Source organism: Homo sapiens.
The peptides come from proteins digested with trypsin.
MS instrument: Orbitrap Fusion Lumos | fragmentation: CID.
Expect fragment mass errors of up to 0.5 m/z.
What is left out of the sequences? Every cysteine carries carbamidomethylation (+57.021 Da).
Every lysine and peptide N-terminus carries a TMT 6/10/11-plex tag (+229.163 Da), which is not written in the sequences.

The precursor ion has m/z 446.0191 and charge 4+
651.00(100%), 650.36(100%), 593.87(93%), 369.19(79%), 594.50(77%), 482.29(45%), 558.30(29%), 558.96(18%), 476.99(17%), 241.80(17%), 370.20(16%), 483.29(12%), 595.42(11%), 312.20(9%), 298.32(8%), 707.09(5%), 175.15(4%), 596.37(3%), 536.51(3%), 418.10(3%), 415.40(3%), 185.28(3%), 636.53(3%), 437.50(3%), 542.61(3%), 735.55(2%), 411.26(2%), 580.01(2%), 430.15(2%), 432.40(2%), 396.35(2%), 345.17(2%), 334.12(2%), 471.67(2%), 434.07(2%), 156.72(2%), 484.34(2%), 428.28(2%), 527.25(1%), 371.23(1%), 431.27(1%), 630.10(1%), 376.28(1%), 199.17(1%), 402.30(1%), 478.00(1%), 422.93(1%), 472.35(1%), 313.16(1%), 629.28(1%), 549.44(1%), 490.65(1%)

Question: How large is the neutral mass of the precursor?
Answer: The value is 1780.047 Da, the product of (m/z − 1.00728) and 4.

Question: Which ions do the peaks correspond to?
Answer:
175.15  y1
185.28  y3++
241.80  y4++
298.32  y5++
312.20  y2
369.19  y3
370.20  y3 isotope
415.40  y7++
476.99  b7++
482.29  y4
483.29  y4 isotope
558.30  b8++
593.87  b9++
595.42  y5
596.37  y5 isotope
650.36  b10++
707.09  b11++
735.55  b12++

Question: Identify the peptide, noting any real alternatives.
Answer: AGLLRPDYALLGHR [near certain]